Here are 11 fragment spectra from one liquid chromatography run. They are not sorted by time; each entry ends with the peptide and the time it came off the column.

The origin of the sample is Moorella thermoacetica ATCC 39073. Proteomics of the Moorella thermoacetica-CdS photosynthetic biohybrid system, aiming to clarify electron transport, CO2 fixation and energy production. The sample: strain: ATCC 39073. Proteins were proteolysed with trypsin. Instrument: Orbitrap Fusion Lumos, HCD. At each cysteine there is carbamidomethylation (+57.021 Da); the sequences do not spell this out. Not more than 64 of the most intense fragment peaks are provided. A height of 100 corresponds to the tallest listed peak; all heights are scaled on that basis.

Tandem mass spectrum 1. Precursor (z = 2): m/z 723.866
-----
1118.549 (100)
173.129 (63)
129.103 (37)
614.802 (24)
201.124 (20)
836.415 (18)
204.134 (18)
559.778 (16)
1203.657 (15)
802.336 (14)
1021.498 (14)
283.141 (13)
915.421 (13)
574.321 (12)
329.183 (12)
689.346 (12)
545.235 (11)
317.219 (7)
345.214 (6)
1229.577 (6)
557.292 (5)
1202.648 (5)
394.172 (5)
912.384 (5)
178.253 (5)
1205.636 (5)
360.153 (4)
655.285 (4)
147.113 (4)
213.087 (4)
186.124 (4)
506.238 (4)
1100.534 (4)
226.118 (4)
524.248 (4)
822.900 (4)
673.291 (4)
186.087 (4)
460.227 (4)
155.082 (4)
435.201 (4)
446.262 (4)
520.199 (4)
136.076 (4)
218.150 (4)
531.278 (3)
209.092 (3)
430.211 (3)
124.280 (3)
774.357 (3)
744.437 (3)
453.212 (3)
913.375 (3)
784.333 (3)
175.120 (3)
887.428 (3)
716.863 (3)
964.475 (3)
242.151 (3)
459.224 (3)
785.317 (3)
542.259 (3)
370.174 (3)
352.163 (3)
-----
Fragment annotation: 147.113 -> y(1); 204.134 -> y(2); 317.219 -> y(3); 446.262 -> y(4); 574.321 -> y(5); 689.346 -> y(6); 836.415 -> y(7); 964.475 -> y(8); 1021.498 -> y(9); 1118.549 -> y(10); 559.778 -> y(10) 2+; 201.124 -> b(2); 329.183 -> b(3); 129.103 -> y(1)-H2O; 186.124 -> y(2)-H2O; 557.292 -> y(5)-NH3; 1100.534 -> y(10)-H2O; 1229.577 -> y(11)-NH3; 614.802 -> y(11)-H2O 2+; 173.129 -> a(2); 155.082 -> internal PG; 186.087 -> internal GQ; 226.118 -> internal QP; 242.151 -> internal IQ; 283.141 -> internal QPG; 430.211 -> internal PGQF; 545.235 -> internal PGQFD; 673.291 -> internal PGQFDQ
Leading candidate: SIQPGQFDQEIGK
Estimated confidence: very high, 99%
Could also be: none
Elution time: 53.6 minutes

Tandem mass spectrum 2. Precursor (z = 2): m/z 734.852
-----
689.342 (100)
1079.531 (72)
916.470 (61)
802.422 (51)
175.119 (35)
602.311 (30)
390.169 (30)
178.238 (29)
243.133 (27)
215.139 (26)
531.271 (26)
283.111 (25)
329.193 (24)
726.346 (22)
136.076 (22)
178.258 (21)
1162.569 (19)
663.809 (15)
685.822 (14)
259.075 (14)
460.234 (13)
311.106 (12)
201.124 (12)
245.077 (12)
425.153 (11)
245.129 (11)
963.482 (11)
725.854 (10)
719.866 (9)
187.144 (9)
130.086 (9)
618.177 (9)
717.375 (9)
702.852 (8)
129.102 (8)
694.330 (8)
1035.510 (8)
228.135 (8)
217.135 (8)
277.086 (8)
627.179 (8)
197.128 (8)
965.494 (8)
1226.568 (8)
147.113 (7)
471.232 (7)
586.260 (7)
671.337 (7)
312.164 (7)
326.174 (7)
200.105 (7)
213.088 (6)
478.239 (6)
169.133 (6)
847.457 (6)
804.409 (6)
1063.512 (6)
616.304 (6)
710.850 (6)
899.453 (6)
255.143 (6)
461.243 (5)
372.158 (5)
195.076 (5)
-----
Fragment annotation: 175.119 -> y(1); 329.193 -> y(3); 460.234 -> y(4); 531.271 -> y(5); 602.311 -> y(6); 689.342 -> y(7); 802.422 -> y(8); 916.470 -> y(9); 1079.531 -> y(10); 1226.568 -> y(11); 243.133 -> b(2); 390.169 -> b(3); 255.143 -> y(2)-NH3; 312.164 -> y(3)-NH3; 1162.569 -> y(11)-CH4SO; 372.158 -> b(3)-H2O; 215.139 -> a(2); 702.852 -> precursor-CH4SO 2+; 201.124 -> internal LS; 228.135 -> internal NL; 259.075 -> internal EM[+15.9949]-H2O; 277.086 -> internal EM[+15.9949]; 283.111 -> internal M[+15.9949]Y-CO; 311.106 -> internal M[+15.9949]Y; 136.076 -> immonium Y
Leading candidate: LEM[+15.9949]YNLSAAMGPR
Estimated confidence: very high, 99%
Could also be: none
Elution time: 62.3 minutes

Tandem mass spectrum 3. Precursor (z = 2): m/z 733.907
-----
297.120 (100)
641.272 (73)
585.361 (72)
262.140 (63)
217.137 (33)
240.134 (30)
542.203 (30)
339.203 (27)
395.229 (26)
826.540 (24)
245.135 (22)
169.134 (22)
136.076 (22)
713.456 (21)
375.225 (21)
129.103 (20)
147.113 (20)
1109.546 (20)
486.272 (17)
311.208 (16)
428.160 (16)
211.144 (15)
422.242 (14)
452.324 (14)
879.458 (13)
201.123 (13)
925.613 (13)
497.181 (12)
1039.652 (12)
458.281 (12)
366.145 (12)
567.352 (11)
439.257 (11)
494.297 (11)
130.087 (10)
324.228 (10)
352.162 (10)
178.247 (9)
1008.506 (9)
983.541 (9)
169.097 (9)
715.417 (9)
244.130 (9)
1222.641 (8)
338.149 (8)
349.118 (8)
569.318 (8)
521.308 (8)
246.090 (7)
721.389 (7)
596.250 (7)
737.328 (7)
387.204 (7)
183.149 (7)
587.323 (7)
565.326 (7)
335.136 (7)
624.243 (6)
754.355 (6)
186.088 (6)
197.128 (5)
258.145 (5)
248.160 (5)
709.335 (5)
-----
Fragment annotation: 147.113 -> y(1); 262.140 -> y(2); 375.225 -> y(3); 585.361 -> y(5); 713.456 -> y(6); 826.540 -> y(7); 925.613 -> y(8); 1039.652 -> y(9); 297.120 -> b(3); 428.160 -> b(4); 542.203 -> b(5); 641.272 -> b(6); 754.355 -> b(7); 129.103 -> y(1)-H2O; 130.087 -> y(1)-NH3; 244.130 -> y(2)-H2O; 567.352 -> y(5)-H2O; 624.243 -> b(6)-NH3; 737.328 -> b(7)-NH3; 183.149 -> internal PL-CO; 186.088 -> internal GQ; 211.144 -> internal PL; 246.090 -> internal MN; 324.228 -> internal PLI; 439.257 -> internal PLID; 452.324 -> internal LKPL
Leading candidate: [-17.0265]-QGQMNVLKPLIDK
Estimated confidence: very high, 99%
Could also be: none
Elution time: 77.6 minutes

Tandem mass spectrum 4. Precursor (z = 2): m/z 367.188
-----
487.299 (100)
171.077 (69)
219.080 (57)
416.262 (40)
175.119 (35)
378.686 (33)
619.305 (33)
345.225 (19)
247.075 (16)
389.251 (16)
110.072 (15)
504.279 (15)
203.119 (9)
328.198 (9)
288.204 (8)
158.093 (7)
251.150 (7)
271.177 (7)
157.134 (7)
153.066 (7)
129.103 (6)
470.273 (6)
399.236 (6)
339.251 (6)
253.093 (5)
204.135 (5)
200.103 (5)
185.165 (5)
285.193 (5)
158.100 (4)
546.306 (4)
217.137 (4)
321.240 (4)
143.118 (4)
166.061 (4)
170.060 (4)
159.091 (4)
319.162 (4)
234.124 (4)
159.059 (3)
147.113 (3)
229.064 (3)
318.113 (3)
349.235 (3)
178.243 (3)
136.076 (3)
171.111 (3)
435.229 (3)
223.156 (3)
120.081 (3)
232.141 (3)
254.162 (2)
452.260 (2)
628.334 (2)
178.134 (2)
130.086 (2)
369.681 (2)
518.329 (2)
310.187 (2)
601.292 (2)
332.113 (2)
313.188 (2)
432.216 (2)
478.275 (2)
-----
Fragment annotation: 175.119 -> y(1); 288.204 -> y(2); 345.225 -> y(3); 416.262 -> y(4); 487.299 -> y(5); 247.075 -> b(2); 318.113 -> b(3); 158.093 -> y(1)-NH3; 271.177 -> y(2)-NH3; 328.198 -> y(3)-NH3; 399.236 -> y(4)-NH3; 470.273 -> y(5)-NH3; 229.064 -> b(2)-H2O; 219.080 -> a(2); 200.103 -> internal AAG; 313.188 -> internal AAGL
Leading candidate: DMAAGLR
Estimated confidence: very high, 99%
Could also be: none
Elution time: 25.4 minutes

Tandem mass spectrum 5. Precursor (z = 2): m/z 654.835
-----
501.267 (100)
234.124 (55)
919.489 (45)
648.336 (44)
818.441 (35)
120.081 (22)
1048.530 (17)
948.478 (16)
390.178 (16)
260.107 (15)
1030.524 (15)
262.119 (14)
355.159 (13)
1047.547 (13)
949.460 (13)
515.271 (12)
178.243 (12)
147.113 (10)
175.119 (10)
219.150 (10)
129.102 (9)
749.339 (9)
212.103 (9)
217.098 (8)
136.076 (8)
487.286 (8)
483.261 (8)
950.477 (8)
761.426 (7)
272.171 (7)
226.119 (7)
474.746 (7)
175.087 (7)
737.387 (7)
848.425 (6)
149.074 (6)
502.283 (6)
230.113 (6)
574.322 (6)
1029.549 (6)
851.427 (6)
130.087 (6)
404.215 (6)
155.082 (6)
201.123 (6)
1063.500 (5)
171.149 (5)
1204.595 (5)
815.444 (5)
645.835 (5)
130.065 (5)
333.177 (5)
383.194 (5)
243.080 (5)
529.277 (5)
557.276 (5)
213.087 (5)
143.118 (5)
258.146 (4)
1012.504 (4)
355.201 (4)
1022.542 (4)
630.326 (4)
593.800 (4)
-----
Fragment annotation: 147.113 -> y(1); 404.215 -> y(4); 501.267 -> y(5); 648.336 -> y(6); 761.426 -> y(7); 818.441 -> y(8); 919.489 -> y(9); 1047.547 -> y(10); 262.119 -> b(2); 390.178 -> b(3); 129.102 -> y(1)-H2O; 130.087 -> y(1)-NH3; 258.146 -> y(2)-H2O; 483.261 -> y(5)-H2O; 630.326 -> y(6)-H2O; 1030.524 -> y(10)-NH3; 515.271 -> y(10)-H2O 2+; 234.124 -> a(2); 645.835 -> precursor-H2O 2+; 155.082 -> internal PG; 212.103 -> internal QT-H2O; 226.119 -> internal PGA; 230.113 -> internal QT; 355.159 -> internal PGAE; 120.081 -> immonium F
Leading candidate: NFQTGIFPGAEK
Estimated confidence: very high, 99%
Could also be: none
Elution time: 60.2 minutes

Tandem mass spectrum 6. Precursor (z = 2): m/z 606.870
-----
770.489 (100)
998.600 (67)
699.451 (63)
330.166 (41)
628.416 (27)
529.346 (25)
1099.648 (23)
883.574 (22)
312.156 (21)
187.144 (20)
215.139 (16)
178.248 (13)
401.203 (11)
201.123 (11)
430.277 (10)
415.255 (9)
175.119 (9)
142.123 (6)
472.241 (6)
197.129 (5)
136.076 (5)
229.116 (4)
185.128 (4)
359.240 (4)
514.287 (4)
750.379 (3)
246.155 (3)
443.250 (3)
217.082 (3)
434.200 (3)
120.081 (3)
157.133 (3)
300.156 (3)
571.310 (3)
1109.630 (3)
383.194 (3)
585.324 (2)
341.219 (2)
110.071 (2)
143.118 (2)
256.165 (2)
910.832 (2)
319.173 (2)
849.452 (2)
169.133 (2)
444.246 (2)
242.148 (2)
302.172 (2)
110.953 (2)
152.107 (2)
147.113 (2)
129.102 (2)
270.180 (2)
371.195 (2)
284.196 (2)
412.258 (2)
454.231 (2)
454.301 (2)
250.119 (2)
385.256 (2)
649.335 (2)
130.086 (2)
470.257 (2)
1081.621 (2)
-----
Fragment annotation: 175.119 -> y(1); 246.155 -> y(2); 359.240 -> y(3); 430.277 -> y(4); 529.346 -> y(5); 628.416 -> y(6); 699.451 -> y(7); 770.489 -> y(8); 883.574 -> y(9); 998.600 -> y(10); 1099.648 -> y(11); 215.139 -> b(2); 330.166 -> b(3); 443.250 -> b(4); 514.287 -> b(5); 585.324 -> b(6); 197.129 -> b(2)-H2O; 312.156 -> b(3)-H2O; 187.144 -> a(2); 302.172 -> a(3); 415.255 -> a(4); 157.133 -> internal IA-CO; 185.128 -> internal IA; 201.123 -> internal DI-CO; 217.082 -> internal TD; 229.116 -> internal DI; 242.148 -> internal AAV; 256.165 -> internal IAA; 270.180 -> internal AVV; 284.196 -> internal VAL; 300.156 -> internal DIA; 341.219 -> internal AAVV; 371.195 -> internal DIAA; 401.203 -> internal TDIA
Leading candidate: ITDIAAVVALAR
Estimated confidence: very high, 99%
Could also be: none
Elution time: 89.1 minutes

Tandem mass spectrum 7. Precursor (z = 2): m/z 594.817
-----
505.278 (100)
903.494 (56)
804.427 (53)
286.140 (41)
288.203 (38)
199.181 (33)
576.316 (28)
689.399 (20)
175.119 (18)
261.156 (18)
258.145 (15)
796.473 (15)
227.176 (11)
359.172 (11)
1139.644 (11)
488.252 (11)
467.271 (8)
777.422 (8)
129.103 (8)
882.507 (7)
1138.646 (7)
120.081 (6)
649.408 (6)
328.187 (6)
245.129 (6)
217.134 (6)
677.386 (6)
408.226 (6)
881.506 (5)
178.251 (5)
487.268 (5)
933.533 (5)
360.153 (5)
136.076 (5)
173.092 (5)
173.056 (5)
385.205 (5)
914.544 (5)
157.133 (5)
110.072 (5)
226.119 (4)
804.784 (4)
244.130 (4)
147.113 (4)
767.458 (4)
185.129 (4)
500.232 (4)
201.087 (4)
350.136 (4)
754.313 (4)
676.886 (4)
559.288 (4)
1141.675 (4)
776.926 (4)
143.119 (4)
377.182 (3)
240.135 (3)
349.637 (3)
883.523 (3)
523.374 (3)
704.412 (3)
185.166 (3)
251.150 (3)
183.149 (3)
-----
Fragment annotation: 147.113 -> y(1); 261.156 -> y(2); 408.226 -> y(3); 505.278 -> y(4); 576.316 -> y(5); 689.399 -> y(6); 804.427 -> y(7); 903.494 -> y(8); 173.056 -> b(2); 286.140 -> b(3); 385.205 -> b(4); 500.232 -> b(5); 129.103 -> y(1)-H2O; 244.130 -> y(2)-NH3; 487.268 -> y(4)-H2O; 488.252 -> y(4)-NH3; 559.288 -> y(5)-NH3; 258.145 -> a(3); 157.133 -> internal LA-CO; 185.129 -> internal LA; 217.134 -> internal PF-CO; 245.129 -> internal PF; 328.187 -> internal IVD; 359.172 -> internal PFN; 120.081 -> immonium F
Leading candidate: DGIVDLAPFNK
Estimated confidence: very high, 99%
Could also be: none
Elution time: 83.8 minutes

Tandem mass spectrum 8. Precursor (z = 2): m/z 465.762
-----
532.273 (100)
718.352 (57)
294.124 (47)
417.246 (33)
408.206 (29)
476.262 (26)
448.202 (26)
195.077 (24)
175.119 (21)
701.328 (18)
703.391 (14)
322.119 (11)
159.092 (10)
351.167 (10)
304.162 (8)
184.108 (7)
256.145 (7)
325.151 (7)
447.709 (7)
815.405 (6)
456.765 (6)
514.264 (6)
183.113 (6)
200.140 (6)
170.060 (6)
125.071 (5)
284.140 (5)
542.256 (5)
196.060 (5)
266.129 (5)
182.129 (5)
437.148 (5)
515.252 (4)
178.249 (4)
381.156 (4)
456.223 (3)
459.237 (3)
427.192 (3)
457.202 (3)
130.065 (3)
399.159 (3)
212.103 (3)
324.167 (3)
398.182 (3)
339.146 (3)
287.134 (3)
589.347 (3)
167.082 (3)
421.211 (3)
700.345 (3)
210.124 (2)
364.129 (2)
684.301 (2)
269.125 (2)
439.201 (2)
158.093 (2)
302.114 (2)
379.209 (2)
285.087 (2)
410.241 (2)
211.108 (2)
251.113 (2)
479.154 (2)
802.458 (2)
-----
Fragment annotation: 175.119 -> y(1); 379.209 -> y(3); 476.262 -> y(4); 589.347 -> y(5); 703.391 -> y(6); 802.458 -> y(7); 158.093 -> y(1)-NH3; 459.237 -> y(4)-NH3; 210.124 -> b(2)-H2O; 211.108 -> b(2)-NH3; 324.167 -> b(3)-H2O; 325.151 -> b(3)-NH3; 200.140 -> a(2)
Leading candidate: QVNIPGFR
Estimated confidence: very high, 99%
Could also be: none
Another precursor seems to contribute: NPWDLER [z=2] - 212.103 -> b(2); 304.162 -> y(2); 398.182 -> b(3); 417.246 -> y(3); 532.273 -> y(4); 718.352 -> y(5); 815.405 -> y(6)
Elution time: 53.0 minutes

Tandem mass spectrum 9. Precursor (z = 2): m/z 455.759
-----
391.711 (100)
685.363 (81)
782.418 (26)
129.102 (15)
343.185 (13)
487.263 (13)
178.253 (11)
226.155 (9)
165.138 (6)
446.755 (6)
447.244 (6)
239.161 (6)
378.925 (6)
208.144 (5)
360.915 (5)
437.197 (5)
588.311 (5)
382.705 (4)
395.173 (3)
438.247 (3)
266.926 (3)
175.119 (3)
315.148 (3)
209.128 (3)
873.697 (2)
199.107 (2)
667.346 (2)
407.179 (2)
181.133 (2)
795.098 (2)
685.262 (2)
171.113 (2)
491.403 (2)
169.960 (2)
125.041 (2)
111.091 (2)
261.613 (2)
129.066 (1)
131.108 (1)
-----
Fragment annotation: 175.119 -> y(1); 487.263 -> y(4); 588.311 -> y(5); 685.363 -> y(6); 343.185 -> y(6) 2+; 782.418 -> y(7); 391.711 -> y(7) 2+; 226.155 -> b(2); 667.346 -> y(6)-H2O; 382.705 -> y(7)-H2O 2+; 208.144 -> b(2)-H2O; 209.128 -> b(2)-NH3; 446.755 -> precursor-H2O 2+; 447.244 -> precursor-NH3 2+; 171.113 -> internal PT-CO; 199.107 -> internal PT
Leading candidate: KPPTPQSR
Estimated confidence: very high, 99%
Could also be: none
Elution time: 6.9 minutes

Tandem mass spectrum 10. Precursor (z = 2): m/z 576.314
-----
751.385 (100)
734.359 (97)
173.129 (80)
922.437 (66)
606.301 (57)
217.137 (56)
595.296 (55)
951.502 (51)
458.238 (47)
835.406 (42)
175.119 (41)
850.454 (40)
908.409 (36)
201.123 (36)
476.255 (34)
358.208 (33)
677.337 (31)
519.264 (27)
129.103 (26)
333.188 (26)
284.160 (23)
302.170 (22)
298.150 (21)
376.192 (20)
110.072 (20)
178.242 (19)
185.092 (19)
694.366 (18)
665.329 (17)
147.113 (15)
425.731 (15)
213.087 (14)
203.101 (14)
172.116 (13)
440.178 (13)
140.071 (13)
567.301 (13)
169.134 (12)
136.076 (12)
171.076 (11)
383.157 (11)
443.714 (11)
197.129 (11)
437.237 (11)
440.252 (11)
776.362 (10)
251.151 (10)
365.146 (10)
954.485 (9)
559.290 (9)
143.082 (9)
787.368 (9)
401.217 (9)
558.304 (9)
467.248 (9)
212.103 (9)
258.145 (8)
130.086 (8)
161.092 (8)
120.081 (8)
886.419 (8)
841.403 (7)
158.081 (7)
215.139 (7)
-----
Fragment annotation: 175.119 -> y(1); 401.217 -> y(3); 458.238 -> y(4); 595.296 -> y(5); 298.150 -> y(5) 2+; 694.366 -> y(6); 751.385 -> y(7); 376.192 -> y(7) 2+; 850.454 -> y(8); 425.731 -> y(8) 2+; 951.502 -> y(9); 476.255 -> y(9) 2+; 201.123 -> b(2); 302.170 -> b(3); 677.337 -> y(6)-NH3; 734.359 -> y(7)-NH3; 467.248 -> y(9)-H2O 2+; 284.160 -> b(3)-H2O; 440.252 -> b(5)-H2O; 173.129 -> a(2); 567.301 -> precursor-H2O 2+; 197.129 -> internal LT-H2O; 215.139 -> internal LT; 258.145 -> internal TVG; 110.072 -> immonium H
Leading candidate: SLTVGVHGPER
Estimated confidence: very high, 99%
Could also be: none
Another precursor seems to contribute: ETSTGASWGTR [z=2] - 333.188 -> y(3); 519.264 -> y(4); 606.301 -> y(5); 835.406 -> y(8); 922.437 -> y(9)
Elution time: 22.1 minutes

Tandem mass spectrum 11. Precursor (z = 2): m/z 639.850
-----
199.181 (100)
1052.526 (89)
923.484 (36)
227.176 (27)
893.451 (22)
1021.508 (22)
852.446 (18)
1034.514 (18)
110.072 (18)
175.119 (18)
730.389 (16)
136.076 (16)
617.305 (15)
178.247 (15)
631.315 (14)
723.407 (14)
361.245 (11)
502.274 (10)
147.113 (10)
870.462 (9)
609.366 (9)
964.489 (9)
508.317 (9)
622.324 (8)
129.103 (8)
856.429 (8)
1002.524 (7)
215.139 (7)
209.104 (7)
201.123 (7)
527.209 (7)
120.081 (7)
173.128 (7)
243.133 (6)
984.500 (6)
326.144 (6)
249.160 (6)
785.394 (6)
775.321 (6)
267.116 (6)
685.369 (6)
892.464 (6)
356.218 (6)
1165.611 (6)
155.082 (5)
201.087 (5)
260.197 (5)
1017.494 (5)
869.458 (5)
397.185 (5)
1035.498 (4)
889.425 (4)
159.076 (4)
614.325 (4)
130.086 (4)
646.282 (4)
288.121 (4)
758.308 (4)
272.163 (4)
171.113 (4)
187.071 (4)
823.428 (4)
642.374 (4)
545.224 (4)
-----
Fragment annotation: 147.113 -> y(1); 260.197 -> y(2); 361.245 -> y(3); 508.317 -> y(4); 609.366 -> y(5); 723.407 -> y(6); 852.446 -> y(7); 923.484 -> y(8); 1052.526 -> y(9); 1165.611 -> y(10); 227.176 -> b(2); 356.218 -> b(3); 129.103 -> y(1)-H2O; 130.086 -> y(1)-NH3; 1034.514 -> y(9)-H2O; 1035.498 -> y(9)-NH3; 199.181 -> a(2); 201.087 -> internal EA; 215.139 -> internal TI; 243.133 -> internal IE; 120.081 -> immonium F
Leading candidate: LIEAENTFTIK
Estimated confidence: very high, 99%
Could also be: none
Elution time: 58.9 minutes